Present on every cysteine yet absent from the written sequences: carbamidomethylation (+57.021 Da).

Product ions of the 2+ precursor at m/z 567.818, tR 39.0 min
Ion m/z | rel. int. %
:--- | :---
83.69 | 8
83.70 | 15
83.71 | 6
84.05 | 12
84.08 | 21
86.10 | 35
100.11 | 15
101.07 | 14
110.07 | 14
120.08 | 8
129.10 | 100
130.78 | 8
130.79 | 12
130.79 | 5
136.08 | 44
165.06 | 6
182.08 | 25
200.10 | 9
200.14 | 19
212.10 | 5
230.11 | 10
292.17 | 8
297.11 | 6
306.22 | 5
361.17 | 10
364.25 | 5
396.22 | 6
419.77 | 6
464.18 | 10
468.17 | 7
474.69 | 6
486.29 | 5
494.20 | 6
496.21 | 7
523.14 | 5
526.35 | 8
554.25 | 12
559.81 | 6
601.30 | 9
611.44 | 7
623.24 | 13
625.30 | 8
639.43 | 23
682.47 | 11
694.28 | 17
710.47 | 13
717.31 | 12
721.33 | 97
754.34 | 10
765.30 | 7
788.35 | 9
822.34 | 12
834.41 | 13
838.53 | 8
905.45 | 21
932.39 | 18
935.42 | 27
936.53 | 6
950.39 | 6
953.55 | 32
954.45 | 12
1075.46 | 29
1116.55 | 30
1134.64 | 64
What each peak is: 84.05 -> Q-NH3 immonium, 84.08 -> K-NH3 immonium, 86.10 -> L/I immonium, 101.07 -> Q immonium, 136.08 -> Y immonium, 182.08 -> y1, 297.11 -> y2, 419.77 -> b7²⁺, 526.35 -> b4, 611.44 -> a5, 639.43 -> b5, 682.47 -> a6, 710.47 -> b6, 838.53 -> b7, 936.53 -> b8-NH3, 953.55 -> b8, 1134.64 -> precursor
Likeliest peptide: RQKLIAQDY
Match confidence: very high
Mods: none | Calculated mass: 1133.6193 Da | Matched intensity: 33% | Residues whose order the peaks leave open: R1-L4

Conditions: Sample source (organism): Homo sapiens. The study profiles MHC class I-presented peptides of human induced pluripotent stem cells to find pluripotency-associated peptides that could serve as shared tumor-specific antigens. Three iPSC lines were analysed either untreated or after interferon gamma treatment to raise MHC-I levels, each in two technical injections. Recorded for this sample: strain: Fibro-iPSC; material: cells; treatment: interferon gamma; dose: 40 ng/mL; time: 72 hours; extract: MHC class I immunoprecipitation (W6/32). The peptides were analyzed without enzymatic digestion. The experiment used Q Exactive HF as its mass spectrometer.